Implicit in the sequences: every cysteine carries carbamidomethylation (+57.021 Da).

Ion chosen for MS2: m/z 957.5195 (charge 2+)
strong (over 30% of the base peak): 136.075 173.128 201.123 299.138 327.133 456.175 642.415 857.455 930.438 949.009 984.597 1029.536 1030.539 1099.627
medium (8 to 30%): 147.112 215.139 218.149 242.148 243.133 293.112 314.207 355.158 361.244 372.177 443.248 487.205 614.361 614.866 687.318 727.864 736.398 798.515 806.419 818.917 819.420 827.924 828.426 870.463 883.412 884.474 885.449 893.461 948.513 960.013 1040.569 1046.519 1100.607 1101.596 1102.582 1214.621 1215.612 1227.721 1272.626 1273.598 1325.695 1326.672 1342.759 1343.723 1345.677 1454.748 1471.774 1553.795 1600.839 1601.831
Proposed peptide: SILEEDKDWRPAITIK - 0.99
Modified residues: none
Chemical formula: C86H140N22O27
Calculated monoisotopic mass: 1913.0258 Da
Precursor mass error: -0.7 ppm
Explained intensity: 58%
Bonds covered: 12 of 15
From protein: SUMO-conjugating enzyme UBC9 (UBE2I, P63279)
Location: 95-110
Species: Homo sapiens
Neutral mass: 1913.024 Da
Interpreted peaks: 147.112: y1 | 361.244: y3 | 642.415: y6 | 798.515: y7 | 984.597: y8 | 1099.627: y9 | 1227.721: y10 | 614.361: y10^2 | 1342.759: y11 | 1471.774: y12 | 736.398: y12^2 | 1600.839: y13 | 857.455: y14^2 | 201.123: b2 | 314.207: b3 | 443.248: b4 | 687.318: b6 | 930.438: b8 | 1272.626: b10 | 1553.795: b13 | 827.924: b14^2 | 884.474: b15^2 | 1454.748: y12-17 | 818.917: b14-18^2 | 819.420: b14-17^2 | 173.128: a2 | 948.513: precursor-18^2 | 949.009: precursor-17^2 | 215.139: IT internal | 243.133: LE internal | 372.177: LEE internal | 487.205: LEED internal | 614.866: y10^2 M+1 | 828.426: b14^2 M+1 | 1601.831: y13 M+1

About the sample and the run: Material from Homo sapiens was analysed. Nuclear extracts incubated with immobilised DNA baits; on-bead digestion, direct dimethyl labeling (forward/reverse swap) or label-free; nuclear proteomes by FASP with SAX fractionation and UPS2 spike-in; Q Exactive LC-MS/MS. Sample details: strain: K562; treatment: none (nuclear proteome); extract: nuclear extract, FASP digest; method: label-free, SAX fractionation; fraction: SAX pH 6. Peptides were fragmented with HCD.